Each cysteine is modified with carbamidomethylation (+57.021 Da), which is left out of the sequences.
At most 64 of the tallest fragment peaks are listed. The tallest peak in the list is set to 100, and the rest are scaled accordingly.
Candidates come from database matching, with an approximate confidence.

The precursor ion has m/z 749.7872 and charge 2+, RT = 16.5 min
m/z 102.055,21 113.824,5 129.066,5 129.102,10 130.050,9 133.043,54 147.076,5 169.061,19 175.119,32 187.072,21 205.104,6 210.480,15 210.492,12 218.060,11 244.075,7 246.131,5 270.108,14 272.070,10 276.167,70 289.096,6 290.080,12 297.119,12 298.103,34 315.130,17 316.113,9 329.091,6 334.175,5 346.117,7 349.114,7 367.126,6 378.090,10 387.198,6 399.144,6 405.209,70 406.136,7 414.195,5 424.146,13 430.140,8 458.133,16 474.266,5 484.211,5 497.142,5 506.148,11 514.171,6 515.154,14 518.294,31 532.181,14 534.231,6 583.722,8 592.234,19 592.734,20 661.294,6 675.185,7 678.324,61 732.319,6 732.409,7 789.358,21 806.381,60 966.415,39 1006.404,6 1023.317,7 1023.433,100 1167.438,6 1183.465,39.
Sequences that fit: {"EGECGCQCIETR": "fairly confident"}
Mods: only the fixed ones
Molecular formula: C55H91N19O24S3
Calculated mass: 1497.5646 Da
Error: -3.2 ppm
Bonds covered: 10 of 11
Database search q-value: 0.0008
From protein: Uncharacterized protein LOC116306647 (LOC116306647, A0A6P8J529)
Position in protein: 38-49
Order not fixed by the main ion series: E1-G2
What each peak is: 102.055 (a1) | 133.043 (C(cam) immonium) | 169.061 (b2-H2O) | 175.119 (y1) | 187.072 (b2) | 218.060 (internal-CG) | 272.070 (internal-EC-H2O) | 276.167 (y2) | 289.096 (internal-CQ) | 290.080 (internal-EC) | 298.103 (b3-H2O) | 316.113 (b3) | 346.117 (internal-GCQ) | 378.090 (internal-CGC) | 387.198 (y3-H2O) | 405.209 (y3) | 458.133 (b4-H2O) | 506.148 (internal-CGCQ) | 515.154 (b5-H2O) | 518.294 (y4) | 583.722 (y9-NH3²⁺) | 592.234 (y9²⁺) | 592.734 (y9²⁺ iso1) | 661.294 (y5-NH3) | 675.185 (b6-H2O) | 678.324 (y5) | 789.358 (y6-NH3) | 806.381 (y6) | 966.415 (y7) | 1006.404 (y8-NH3) | 1023.433 (y8) | 1183.465 (y9)

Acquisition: In terms of species, the sample is from Actinia fragacea. Cleavage enzyme: trypsin. The mass spectrometer used was Q Exactive HF, with HCD as the fragmentation method.